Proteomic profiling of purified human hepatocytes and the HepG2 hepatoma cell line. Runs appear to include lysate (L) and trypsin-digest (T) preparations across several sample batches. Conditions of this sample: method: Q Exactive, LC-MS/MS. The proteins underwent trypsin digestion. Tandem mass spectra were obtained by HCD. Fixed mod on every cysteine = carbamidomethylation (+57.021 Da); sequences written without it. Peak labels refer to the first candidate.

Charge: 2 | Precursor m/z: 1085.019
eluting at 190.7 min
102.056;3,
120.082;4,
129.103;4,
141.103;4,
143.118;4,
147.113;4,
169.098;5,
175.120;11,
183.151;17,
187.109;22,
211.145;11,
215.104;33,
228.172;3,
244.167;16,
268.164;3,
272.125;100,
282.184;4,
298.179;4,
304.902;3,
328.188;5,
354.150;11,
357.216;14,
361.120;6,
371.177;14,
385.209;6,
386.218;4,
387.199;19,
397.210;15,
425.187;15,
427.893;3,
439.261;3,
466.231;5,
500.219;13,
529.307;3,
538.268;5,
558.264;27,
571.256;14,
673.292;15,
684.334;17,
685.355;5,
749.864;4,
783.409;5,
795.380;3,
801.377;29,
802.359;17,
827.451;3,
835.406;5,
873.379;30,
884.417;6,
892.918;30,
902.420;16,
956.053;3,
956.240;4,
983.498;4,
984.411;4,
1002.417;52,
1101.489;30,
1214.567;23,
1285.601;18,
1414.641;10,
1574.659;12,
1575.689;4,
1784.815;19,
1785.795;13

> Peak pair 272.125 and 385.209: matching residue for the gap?
Taking the difference yields 113.084, in agreement with leucine or isoleucine (L/I), residue mass 113.084.

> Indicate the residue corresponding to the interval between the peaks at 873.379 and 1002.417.
The difference is 129.038, which corresponds to glutamate (E), residue mass 129.043.

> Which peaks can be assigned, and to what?
175.120 [y1 +R] | 387.199 [y3 +PD] | 558.264 [y5 +GN] | 673.292 [y6 +D] | 873.379 [y8 +AE] | 1002.417 [y9 +E] | 1101.489 [y10 +V] | 1214.567 [y11 +L] | 1285.601 [y12 +A] | 1414.641 [y13 +Q(+0.98)] | 1574.659 [y14 +C] | 1784.815 [y16 +PL] | 892.918 [y16 2+] | 215.104 [b2 +DV] | 272.125 [b3 +G] | 385.209 [b4 +L] | 884.417 [b8] | 984.411 [y9-H2O] | 187.109 [a2] | 357.216 [a4] | 183.151 [int LP-CO] | 211.145 [int LP] | 268.164 [int GLP] | 361.120 [int CQ(+0.98)A] | 371.177 [int PLC] | 500.219 [int PLCQ(+0.98)] | 571.256 [int PLCQ(+0.98)A] | 102.056 [immonium E]

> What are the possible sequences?
1) DVGLPLCQ(+0.98)ALVEAEDGNPDR [secure, 99%]